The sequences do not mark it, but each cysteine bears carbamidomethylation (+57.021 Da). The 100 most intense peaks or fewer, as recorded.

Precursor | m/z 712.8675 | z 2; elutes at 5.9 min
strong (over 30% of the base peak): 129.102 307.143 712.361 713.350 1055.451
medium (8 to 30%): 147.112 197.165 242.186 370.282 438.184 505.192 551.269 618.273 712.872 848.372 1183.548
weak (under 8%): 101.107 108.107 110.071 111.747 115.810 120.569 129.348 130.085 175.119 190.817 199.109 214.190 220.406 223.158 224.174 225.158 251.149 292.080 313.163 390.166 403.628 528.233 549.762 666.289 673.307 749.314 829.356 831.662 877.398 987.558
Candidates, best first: {"KLKPEYDIMCK": "near certain, 99%"}
PTMs: only the fixed ones; Cleavages seen: 8 of 10; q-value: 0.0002; Order not shown by the fragments: K1-L2, P4-E5
Explained peaks: a1 = 101.107, y1-H2O = 129.102, y1-NH3 = 130.085, y1 = 147.112, a2 = 214.190, b2-H2O = 224.174, b2-NH3 = 225.158, b2 = 242.186, internal MC = 292.080, y2 = 307.143, b3 = 370.282, internal PEY = 390.166, y3 = 438.184, internal PEYD = 505.192, y8^2 = 528.233, y4 = 551.269, internal PEYDI = 618.273, y5 = 666.289, internal PEYDIM = 749.314, y6 = 829.356, b8 = 987.558, y8 = 1055.451, y9 = 1183.548

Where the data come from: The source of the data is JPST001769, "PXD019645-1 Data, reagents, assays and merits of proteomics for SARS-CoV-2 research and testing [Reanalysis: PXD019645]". Digestion enzyme: trypsin. Data were collected on Orbitrap Fusion Lumos.